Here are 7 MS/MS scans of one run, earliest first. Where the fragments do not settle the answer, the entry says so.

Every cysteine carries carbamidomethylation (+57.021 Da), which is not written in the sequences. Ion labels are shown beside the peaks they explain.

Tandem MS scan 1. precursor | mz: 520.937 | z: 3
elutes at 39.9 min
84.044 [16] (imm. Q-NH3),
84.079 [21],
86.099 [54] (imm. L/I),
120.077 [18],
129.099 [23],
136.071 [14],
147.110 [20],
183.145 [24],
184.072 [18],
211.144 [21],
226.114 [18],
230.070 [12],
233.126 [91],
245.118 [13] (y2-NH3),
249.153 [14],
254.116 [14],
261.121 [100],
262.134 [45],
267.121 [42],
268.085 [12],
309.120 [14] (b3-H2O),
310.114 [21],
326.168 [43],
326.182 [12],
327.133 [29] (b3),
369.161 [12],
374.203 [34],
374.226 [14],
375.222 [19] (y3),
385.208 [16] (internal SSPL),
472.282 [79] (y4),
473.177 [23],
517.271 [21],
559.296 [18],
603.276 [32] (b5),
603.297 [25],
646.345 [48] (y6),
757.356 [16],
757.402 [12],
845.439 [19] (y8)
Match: NDPYLLAQSSPLDK
Estimated confidence: 0.90
Mods: none

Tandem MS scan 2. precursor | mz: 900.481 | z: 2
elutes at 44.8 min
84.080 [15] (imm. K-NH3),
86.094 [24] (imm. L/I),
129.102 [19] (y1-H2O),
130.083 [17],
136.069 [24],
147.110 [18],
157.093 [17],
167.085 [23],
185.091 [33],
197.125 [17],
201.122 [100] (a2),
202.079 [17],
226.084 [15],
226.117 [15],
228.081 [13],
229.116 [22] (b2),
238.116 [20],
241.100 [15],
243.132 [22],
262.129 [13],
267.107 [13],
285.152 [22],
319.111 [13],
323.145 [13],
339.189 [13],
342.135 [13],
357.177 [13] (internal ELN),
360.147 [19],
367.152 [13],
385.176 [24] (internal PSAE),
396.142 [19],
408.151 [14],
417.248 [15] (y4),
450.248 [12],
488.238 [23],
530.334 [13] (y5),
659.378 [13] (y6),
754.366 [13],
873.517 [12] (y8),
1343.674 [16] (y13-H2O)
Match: DILPSAENSTLELNGVK
Estimated confidence: 0.90
Mods: none

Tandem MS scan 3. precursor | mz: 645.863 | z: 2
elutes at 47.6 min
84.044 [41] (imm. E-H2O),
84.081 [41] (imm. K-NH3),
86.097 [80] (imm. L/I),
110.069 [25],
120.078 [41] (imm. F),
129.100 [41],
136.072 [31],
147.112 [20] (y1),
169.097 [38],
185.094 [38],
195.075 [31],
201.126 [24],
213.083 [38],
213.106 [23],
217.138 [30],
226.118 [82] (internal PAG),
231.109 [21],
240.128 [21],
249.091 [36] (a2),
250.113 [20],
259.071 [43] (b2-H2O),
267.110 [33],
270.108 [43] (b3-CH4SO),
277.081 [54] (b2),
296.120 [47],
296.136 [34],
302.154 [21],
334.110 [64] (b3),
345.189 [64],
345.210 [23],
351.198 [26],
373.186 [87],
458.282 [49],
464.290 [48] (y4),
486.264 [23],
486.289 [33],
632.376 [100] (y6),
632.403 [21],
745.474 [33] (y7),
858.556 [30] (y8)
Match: M[Oxidation]EGVLIPAGFIK
Estimated confidence: 0.99
Mods: oxidation on M1

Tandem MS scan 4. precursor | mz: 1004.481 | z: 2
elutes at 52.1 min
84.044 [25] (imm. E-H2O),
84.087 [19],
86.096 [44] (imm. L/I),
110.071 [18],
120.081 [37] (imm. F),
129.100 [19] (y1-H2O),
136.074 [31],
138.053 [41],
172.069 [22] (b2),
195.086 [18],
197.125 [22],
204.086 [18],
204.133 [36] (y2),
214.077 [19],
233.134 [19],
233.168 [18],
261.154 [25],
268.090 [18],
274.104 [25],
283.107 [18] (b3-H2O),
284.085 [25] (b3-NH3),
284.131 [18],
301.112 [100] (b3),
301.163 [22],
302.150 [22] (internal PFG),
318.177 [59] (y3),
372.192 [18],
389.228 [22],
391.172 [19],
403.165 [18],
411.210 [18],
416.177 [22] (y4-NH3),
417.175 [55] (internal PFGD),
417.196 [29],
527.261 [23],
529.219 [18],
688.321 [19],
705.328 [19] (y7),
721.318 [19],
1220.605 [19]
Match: NGELFQVPFGDVSANDNGK
Estimated confidence: 0.90
Mods: none

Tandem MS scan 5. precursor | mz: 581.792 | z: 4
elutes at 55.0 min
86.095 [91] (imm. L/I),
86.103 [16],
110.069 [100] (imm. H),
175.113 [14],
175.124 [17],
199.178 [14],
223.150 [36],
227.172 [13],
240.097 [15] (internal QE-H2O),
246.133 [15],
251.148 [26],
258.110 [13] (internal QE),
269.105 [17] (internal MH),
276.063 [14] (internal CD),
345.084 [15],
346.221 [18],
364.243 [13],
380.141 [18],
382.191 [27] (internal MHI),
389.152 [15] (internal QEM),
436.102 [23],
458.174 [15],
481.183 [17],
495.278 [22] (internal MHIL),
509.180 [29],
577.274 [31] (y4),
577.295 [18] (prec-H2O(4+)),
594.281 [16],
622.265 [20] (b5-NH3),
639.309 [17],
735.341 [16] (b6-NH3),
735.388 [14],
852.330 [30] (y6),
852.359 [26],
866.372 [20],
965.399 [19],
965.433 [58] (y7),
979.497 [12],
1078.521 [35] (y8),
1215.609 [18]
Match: IQEMHILMIHILCDCIER
Estimated confidence: 0.60

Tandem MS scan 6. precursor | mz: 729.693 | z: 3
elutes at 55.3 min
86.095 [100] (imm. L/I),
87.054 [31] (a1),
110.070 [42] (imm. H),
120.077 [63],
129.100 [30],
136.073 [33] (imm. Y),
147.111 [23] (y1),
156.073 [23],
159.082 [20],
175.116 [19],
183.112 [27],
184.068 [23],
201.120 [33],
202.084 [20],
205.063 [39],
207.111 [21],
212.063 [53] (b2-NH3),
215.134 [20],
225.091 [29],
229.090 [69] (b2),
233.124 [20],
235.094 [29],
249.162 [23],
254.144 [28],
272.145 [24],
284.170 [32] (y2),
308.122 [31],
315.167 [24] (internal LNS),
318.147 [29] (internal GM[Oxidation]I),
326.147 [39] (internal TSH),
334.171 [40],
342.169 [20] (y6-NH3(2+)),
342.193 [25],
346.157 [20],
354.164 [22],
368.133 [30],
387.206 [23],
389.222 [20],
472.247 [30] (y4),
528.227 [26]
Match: NNLYGM[Oxidation]IFGLNSFDITSHK
Estimated confidence: 0.60

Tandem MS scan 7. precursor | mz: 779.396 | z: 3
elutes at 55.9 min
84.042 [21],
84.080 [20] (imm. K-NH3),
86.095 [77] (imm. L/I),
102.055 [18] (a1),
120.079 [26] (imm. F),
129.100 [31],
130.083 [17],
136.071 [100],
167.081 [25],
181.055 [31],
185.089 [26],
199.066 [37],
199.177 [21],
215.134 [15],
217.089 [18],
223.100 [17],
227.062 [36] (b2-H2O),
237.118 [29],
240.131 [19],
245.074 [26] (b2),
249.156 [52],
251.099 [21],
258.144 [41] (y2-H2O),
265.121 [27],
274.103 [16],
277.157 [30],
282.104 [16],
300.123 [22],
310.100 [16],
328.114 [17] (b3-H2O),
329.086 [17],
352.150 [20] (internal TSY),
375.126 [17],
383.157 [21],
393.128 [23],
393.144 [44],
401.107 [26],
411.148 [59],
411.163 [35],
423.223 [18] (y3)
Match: EDTTYIITSYLNKEELFEK
Estimated confidence: 0.60

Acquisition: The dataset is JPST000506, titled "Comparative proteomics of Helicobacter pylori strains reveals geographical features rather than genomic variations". Experimental condition: organism: Helicobacter pylori. Digestion protease: trypsin.